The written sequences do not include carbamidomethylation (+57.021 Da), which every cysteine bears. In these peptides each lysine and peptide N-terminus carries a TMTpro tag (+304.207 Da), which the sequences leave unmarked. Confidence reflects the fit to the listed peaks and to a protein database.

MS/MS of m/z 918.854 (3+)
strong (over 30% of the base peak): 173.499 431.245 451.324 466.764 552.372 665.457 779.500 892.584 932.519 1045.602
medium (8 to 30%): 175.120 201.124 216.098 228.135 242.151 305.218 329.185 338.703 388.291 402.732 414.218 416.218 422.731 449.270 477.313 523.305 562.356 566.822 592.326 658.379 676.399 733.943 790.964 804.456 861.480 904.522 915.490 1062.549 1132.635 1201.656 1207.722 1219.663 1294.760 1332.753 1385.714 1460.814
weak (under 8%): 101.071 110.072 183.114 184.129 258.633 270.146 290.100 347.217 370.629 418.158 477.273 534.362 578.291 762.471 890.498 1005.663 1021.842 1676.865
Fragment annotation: 101.07 imm Q; 183.11 internal IS-H2O; 201.12 internal IS; 216.10 internal QS; 228.14 internal LN; 242.15 internal LQ; 290.10 internal SSD; 305.22 whole tag; 329.19 internal SLQ; 416.22 internal SSLQ; 418.16 internal QSSD; 449.27 b2; 451.32 y1; 534.36 a3; 552.37 y2; 562.36 b3; 665.46 y3; 676.40 b4; 762.47 y4-NH3; 779.50 y4; 804.46 b5; 861.48 b6; 892.58 y5; 904.52 a7; 915.49 b7-NH3; 932.52 b7; 1005.66 y6; 1045.60 b8; 1132.64 b9; 1201.66 b10-H2O; 1207.72 y8; 1219.66 b10; 1294.76 y9; 1332.75 b11; 1460.81 b12
Plausible peptides: {"SGLNQGAISSLQSSDILNLTK": "99%"}
Modified residues: only the fixed ones; Elemental formula: C106[13C]14H206N28[15N]4O40; Share of listed intensity explained: 62%; Bonds covered: 18 of 20; From protein: E3 ubiquitin-protein ligase HECTD1 (Hectd1, Q69ZR2); Protein positions: 1966-1986; Organism: Mus musculus

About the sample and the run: Organism of origin: Mus musculus. The protease here was trypsin. Tandem mass spectra were obtained on Orbitrap Fusion by means of HCD fragmentation.